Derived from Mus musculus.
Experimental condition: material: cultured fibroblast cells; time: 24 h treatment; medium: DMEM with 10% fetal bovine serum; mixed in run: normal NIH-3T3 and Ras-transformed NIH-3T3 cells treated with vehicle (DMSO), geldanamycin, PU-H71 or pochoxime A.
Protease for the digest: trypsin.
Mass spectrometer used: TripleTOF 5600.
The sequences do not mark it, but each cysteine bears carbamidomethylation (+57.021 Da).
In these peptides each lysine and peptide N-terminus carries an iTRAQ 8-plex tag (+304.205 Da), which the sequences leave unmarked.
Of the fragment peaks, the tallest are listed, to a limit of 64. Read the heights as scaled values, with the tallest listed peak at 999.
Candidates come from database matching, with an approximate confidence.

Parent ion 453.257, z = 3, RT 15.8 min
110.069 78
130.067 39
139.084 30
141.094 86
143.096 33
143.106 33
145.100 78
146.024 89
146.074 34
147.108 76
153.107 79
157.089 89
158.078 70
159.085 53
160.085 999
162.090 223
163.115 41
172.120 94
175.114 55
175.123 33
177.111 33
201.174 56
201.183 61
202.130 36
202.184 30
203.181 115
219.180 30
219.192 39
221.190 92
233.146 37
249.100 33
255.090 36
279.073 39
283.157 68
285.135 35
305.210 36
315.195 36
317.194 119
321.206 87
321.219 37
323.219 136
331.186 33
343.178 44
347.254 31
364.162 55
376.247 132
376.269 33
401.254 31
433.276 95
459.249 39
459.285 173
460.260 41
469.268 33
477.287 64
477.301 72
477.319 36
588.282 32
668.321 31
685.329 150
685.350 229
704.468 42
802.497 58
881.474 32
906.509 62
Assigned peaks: 175.123 [y1 +R] | 459.249 [y3 +HF] | 588.282 [y4 +E] | 685.350 [y5 +P] | 343.178 [y5²⁺] | 881.474 [y7 +PV] | 376.247 [b1 +A] | 477.301 [b2 +T] | 668.321 [y5-NH3] | 459.285 [b2-H2O] | 110.069 [immonium H]
Ranked matches: {"ATPVPEHFR": 0.99}
Monoisotopic mass: 1356.7457 Da
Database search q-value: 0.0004
Measured neutral mass: 1356.749 Da
Residues the ladder does not order: P3-V4, H7-F8